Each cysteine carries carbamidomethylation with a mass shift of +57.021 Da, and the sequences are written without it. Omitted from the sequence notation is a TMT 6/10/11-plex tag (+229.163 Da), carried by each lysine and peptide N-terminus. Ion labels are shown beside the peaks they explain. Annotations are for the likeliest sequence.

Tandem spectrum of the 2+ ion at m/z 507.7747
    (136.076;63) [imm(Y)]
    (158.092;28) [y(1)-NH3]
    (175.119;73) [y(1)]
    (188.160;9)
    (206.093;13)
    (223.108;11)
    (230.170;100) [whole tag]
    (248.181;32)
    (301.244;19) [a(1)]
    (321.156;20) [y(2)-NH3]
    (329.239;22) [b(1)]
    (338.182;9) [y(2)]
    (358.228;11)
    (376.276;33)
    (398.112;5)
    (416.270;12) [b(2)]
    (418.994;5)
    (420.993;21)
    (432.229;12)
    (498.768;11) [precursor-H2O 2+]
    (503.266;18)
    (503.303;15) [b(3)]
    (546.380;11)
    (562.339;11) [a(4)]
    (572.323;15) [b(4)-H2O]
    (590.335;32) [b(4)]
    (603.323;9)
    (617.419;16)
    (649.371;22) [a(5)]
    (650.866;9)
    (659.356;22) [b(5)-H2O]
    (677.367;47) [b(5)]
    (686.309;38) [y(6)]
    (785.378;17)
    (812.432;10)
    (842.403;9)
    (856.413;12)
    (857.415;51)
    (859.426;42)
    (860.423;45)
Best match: VSSSSYR 99%
Matched intensity: 58%; Bond coverage: 6 of 6; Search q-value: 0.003; Protein: Vimentin (VIM, P08670); Observed mass: 1013.535 Da

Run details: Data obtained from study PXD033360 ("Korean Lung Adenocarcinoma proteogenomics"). Biological source: Homo sapiens. Sample conditions: material: lung tissue; clinical group: never-smoker lung adenocarcinoma without EGFR or ALK alteration; extract: tryptic peptides, high-pH reversed-phase fraction, global proteome; fraction: 11. The protein sample was treated with trypsin for digestion. Instrument and fragmentation method: Q Exactive, HCD.